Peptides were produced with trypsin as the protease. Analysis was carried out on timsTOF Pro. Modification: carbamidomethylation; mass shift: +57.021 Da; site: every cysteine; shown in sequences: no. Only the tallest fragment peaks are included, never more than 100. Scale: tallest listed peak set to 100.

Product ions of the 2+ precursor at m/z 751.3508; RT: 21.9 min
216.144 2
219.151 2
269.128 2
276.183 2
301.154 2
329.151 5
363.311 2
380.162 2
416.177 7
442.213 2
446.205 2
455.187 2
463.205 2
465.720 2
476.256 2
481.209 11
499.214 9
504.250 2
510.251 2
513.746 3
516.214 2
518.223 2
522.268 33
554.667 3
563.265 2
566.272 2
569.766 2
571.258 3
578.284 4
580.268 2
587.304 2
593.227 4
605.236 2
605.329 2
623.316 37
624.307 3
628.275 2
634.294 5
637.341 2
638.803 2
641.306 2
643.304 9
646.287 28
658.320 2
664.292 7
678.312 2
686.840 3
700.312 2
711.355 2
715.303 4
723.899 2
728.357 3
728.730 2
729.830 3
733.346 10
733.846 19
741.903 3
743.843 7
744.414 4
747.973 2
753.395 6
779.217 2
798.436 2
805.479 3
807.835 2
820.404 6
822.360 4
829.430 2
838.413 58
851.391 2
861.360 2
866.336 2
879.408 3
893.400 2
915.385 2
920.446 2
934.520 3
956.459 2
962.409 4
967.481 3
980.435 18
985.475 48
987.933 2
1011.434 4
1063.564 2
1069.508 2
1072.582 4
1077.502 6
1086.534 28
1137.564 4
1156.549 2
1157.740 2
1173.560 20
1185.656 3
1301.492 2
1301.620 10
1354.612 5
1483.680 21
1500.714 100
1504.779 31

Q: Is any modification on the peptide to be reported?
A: Yes (acetylation on the N-terminus).

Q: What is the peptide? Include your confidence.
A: [Acetyl]-SAQSTFSQTPSYR
Est. probability: 0.99

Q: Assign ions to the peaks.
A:
y4 522.268
y5 623.316
y7 838.413
y8 985.475
y9 1086.534
y10 1173.560
y11 1301.620
y12++ 686.840
b3 329.151
b4 416.177
b6 664.292
b9 980.435
b10 1077.502
y4-H2O 504.250
y7-H2O 820.404
y8-H2O 967.481
y9-NH3 1069.508
y10-NH3 1156.549
y10-H2O++ 578.284
y12-H2O 1354.612
y12-NH3++ 678.312
b5-H2O 499.214
b6-H2O 646.287
b8-H2O 861.360
b9-H2O 962.409
a3 301.154

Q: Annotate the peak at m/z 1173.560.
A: The identity of the m/z 1173.560 peak is y10: the last 10 residues (STFSQTPSYR), charge 1+.

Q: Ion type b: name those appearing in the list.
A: b3, b4, b6, b9 and b10.

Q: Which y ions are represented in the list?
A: y4, y5, y7, y8, y9, y10, y11 and y12.